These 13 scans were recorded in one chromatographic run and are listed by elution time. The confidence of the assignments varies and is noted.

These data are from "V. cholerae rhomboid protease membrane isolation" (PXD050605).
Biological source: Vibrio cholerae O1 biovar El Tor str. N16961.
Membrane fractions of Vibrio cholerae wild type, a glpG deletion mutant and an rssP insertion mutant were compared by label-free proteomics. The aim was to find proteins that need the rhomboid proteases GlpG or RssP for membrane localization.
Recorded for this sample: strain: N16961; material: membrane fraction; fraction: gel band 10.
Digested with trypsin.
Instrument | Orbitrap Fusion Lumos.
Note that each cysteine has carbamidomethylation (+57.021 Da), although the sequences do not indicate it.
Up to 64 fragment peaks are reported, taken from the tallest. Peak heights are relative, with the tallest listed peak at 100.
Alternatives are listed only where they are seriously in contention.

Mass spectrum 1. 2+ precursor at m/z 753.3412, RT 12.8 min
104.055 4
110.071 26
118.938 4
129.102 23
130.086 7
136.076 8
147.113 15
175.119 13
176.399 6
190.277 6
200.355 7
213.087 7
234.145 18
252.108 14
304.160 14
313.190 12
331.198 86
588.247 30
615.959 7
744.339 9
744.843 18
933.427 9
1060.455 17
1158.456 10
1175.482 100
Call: HNDRYPNYDPSK [90%]
Precursor mass error: -1.1 ppm
Bond coverage: 5 of 11
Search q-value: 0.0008
From protein: Uncharacterized protein (VC_A0966, Q9KKY4)
Protein's organism: Vibrio cholerae
Measured neutral mass: 1504.668 Da
Order taken from the database: H1-N2, D3-Y8
Peak annotations:
mz,ion
147.113,y(1)
234.145,y(2)
331.198,y(3)
252.108,b(2)
1060.455,b(8)
1175.482,b(9)
588.247,b(9)(2+)
129.102,y(1)-18
130.086,y(1)-17
313.190,y(3)-18
1158.456,b(9)-17
744.339,parent-18(2+)
213.087,int(DP)
110.071,imm H
136.076,imm Y

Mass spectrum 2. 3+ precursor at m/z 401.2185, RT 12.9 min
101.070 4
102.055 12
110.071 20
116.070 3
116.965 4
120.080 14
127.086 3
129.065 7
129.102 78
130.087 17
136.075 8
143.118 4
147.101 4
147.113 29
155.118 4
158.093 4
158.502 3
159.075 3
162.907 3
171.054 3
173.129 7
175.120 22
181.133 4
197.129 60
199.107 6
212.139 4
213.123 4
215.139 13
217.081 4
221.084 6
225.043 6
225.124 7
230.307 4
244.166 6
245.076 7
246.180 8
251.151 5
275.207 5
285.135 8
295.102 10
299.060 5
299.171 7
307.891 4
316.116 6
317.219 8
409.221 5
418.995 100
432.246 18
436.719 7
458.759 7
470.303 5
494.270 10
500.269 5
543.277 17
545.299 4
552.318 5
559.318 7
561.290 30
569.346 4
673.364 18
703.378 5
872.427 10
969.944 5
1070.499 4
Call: unknown
Measured neutral mass: 1200.634 Da

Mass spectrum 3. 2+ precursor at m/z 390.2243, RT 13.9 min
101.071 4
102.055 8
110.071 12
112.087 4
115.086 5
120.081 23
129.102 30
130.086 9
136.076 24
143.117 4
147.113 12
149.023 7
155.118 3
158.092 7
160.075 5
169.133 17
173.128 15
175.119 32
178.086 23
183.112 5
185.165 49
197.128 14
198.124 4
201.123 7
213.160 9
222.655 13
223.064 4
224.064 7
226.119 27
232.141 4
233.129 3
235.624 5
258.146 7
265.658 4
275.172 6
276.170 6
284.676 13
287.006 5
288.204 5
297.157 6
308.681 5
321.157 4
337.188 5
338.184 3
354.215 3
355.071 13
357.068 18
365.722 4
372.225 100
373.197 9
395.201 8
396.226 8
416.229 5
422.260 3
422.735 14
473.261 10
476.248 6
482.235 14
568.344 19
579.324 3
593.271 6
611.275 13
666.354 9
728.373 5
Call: ISAVAYR [35%]; or anything else [65%]
Measured neutral mass: 778.434 Da
Peak annotations:
mz,ion
175.119,y(1)
338.184,y(2)
579.324,y(5)
666.354,y(6)
201.123,b(2)
158.092,y(1)-17
321.157,y(2)-17
183.112,b(2)-18
173.128,a(2)
112.087,imm R-17
136.076,imm Y

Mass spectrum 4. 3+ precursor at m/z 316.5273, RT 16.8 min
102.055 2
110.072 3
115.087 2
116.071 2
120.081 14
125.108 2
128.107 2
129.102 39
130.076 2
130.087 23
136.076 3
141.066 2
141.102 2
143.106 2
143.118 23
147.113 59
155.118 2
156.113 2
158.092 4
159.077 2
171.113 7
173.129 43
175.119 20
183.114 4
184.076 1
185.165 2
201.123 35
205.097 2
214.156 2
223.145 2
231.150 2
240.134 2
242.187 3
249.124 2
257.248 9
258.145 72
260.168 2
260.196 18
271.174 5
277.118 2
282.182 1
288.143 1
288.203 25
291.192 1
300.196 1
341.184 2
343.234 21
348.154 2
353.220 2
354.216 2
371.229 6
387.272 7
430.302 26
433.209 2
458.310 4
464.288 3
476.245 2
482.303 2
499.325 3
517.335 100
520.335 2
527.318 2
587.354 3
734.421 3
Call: unassigned
Measured neutral mass: 946.560 Da

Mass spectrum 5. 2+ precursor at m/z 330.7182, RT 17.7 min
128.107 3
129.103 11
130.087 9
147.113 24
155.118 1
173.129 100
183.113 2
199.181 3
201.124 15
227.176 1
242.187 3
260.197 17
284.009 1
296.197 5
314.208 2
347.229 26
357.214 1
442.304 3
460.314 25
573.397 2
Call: no confident match
Measured neutral mass: 659.422 Da

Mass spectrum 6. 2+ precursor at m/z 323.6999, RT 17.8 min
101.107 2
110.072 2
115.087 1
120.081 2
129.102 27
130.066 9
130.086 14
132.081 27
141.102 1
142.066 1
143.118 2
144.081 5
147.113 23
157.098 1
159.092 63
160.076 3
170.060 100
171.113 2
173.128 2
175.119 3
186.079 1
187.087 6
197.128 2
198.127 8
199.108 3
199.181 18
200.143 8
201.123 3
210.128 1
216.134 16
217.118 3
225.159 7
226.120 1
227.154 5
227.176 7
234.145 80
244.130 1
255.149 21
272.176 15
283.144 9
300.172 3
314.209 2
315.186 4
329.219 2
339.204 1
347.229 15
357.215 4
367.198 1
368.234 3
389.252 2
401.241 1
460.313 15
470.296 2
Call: none found
Measured neutral mass: 645.385 Da

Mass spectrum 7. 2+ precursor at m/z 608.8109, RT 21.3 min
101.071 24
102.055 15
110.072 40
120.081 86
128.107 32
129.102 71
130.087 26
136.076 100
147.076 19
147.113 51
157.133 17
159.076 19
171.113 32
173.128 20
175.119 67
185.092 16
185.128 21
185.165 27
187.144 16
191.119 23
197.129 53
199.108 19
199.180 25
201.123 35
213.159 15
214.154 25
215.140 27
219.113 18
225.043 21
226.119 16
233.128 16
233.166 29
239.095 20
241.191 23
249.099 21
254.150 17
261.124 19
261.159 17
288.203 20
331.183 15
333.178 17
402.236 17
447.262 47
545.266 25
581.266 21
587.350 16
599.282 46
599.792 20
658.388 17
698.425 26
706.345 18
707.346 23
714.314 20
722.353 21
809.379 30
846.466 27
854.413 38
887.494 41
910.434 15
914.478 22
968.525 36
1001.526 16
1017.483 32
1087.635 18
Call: NTDDLADIALR [65%]; or anything else [35%]
Measured neutral mass: 1215.607 Da
Peak annotations:
mz,ion
175.119,y(1)
288.203,y(2)
587.350,y(5)
658.388,y(6)
1001.526,y(9)

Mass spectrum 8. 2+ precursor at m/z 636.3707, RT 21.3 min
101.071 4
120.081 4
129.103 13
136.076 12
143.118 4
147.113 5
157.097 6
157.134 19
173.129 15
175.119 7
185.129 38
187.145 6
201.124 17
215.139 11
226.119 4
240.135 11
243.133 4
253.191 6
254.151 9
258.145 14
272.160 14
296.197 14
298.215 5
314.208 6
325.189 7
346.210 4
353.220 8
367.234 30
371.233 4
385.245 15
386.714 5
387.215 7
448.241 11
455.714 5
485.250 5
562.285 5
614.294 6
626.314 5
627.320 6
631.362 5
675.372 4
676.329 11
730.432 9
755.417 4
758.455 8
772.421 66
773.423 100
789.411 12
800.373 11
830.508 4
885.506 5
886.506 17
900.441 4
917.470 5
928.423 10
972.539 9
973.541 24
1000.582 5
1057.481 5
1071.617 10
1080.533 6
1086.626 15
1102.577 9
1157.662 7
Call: SIALENGSILVR [75%]; or anything else [25%]
Measured neutral mass: 1270.727 Da
Peak annotations:
mz,ion
175.119,y(1)
758.455,y(7)
1000.582,y(9)
1071.617,y(10)
201.124,b(2)
272.160,b(3)
385.245,b(4)
254.151,b(3)-18
367.234,b(4)-18
173.129,a(2)
Probable second peptide in the scan: GVTLLPSSAYQLNSEAQK (3+, m/z 636.00): y(1) 147.113, b(2) 157.097, b(3) 258.145, y(3) 346.210, y(5) 562.285, y(6) 676.329, y(7) 789.411, y(8) 917.470, y(9) 1080.533

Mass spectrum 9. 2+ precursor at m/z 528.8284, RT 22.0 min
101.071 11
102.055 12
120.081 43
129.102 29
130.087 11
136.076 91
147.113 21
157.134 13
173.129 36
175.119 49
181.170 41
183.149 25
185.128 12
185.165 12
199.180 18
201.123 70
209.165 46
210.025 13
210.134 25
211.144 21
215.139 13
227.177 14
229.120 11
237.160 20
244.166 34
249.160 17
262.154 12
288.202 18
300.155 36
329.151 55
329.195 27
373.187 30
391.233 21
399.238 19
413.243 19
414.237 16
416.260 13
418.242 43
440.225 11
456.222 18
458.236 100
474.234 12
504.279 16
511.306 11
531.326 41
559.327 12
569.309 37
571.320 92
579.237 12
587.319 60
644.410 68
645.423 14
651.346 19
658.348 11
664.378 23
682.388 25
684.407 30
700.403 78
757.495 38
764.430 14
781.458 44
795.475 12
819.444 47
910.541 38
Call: ADIILLGVSR [80%]; or anything else [20%]
Measured neutral mass: 1055.642 Da
Peak annotations:
mz,ion
175.119,y(1)
262.154,y(2)
418.242,y(4)
531.326,y(5)
644.410,y(6)
757.495,y(7)
300.155,b(3)
413.243,b(4)

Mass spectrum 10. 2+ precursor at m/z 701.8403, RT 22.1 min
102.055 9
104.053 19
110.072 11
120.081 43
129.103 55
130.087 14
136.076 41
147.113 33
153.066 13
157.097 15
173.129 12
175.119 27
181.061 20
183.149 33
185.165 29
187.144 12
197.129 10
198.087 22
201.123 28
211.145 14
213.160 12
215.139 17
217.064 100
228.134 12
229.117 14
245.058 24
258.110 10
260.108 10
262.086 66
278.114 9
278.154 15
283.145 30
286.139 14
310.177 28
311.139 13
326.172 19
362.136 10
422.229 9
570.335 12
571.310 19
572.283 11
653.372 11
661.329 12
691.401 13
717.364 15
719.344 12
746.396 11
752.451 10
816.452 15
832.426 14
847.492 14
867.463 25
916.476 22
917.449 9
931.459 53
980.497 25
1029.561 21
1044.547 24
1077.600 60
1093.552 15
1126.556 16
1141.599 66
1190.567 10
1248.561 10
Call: M(+15.99)NPIDVM(+15.99)FLYK [99%]
Precursor mass error: -0.9 ppm
Bond coverage: 7 of 10
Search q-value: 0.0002
From protein: Phosphate transport regulator (VC_2441, Q9KPD1)
Protein's organism: Vibrio cholerae
Measured neutral mass: 1401.666 Da
Order taken from the database: M1-N2, D5-V6, F8-L9
Peak annotations:
mz,ion
147.113,y(1)
310.177,y(2)
570.335,y(4)
717.364,y(5)
931.459,y(7)
1044.547,y(8)
1141.599,y(9)
262.086,b(2)
129.103,y(1)-18
130.087,y(1)-17
867.463,y(7)-64
1077.600,y(9)-64
198.087,b(2)-64
245.058,b(2)-17
326.172,int(PID)
362.136,int(DVM(+15.99))
719.344,int(PIDVM(+15.99)F)
104.053,imm M
120.081,imm F
136.076,imm Y

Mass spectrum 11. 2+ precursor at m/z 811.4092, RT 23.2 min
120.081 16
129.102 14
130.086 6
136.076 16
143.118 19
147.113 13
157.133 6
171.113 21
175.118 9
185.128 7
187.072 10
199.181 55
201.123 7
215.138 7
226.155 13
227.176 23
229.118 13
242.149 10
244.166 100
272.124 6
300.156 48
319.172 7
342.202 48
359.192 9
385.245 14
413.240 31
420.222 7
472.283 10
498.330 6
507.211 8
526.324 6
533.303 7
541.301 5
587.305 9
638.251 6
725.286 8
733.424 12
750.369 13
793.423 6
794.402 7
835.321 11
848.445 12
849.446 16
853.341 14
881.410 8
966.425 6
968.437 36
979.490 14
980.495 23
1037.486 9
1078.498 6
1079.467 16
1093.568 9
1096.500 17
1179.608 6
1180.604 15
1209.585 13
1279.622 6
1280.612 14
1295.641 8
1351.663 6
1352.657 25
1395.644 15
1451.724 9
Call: ILDALQSMYDLDPK [99%]
Precursor mass error: -1.9 ppm
Bond coverage: 12 of 13
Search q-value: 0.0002
From protein: DNA repair protein (VC_1909, Q9KQT9)
Protein's organism: Vibrio cholerae
Measured neutral mass: 1620.804 Da
Order taken from the database: none
Peak annotations:
mz,ion
147.113,y(1)
244.166,y(2)
359.192,y(3)
472.283,y(4)
587.305,y(5)
750.369,y(6)
881.410,y(7)
968.437,y(8)
1096.500,y(9)
1209.585,y(10)
1280.612,y(11)
1395.644,y(12)
227.176,b(2)
342.202,b(3)
413.240,b(4)
526.324,b(5)
129.102,y(1)-18
130.086,y(1)-17
226.155,y(2)-18
1078.498,y(9)-18
1079.467,y(9)-17
199.181,a(2)
385.245,a(4)
498.330,a(5)
157.133,int(AL-28)
185.128,int(AL)
187.072,int(DA)
201.123,int(LD-28)
229.118,int(LD)
242.149,int(LQ)
300.156,int(LDA)
507.211,int(YDLD)
136.076,imm Y

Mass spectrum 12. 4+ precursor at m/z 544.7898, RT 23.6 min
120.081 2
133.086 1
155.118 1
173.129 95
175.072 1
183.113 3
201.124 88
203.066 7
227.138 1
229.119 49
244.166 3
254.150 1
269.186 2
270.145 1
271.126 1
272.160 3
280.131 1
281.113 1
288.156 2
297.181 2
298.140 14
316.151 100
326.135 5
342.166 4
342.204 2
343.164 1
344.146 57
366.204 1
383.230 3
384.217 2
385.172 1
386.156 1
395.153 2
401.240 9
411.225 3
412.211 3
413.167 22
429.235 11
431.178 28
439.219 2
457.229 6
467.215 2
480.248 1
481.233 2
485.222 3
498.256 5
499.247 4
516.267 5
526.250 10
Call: no peptide assigned
Measured neutral mass: 2175.130 Da

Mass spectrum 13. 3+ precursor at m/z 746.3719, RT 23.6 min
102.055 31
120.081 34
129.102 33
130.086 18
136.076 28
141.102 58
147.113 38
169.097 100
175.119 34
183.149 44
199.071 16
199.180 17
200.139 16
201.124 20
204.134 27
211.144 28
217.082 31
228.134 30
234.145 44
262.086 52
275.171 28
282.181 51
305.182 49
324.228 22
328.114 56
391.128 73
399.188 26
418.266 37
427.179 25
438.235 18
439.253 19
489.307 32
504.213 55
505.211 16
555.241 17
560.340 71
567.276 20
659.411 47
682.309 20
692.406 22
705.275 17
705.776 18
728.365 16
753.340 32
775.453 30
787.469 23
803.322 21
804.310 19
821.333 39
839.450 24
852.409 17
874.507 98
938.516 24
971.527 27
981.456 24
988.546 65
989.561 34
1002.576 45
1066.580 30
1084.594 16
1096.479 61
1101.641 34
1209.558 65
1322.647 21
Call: no peptide assigned
Measured neutral mass: 2236.094 Da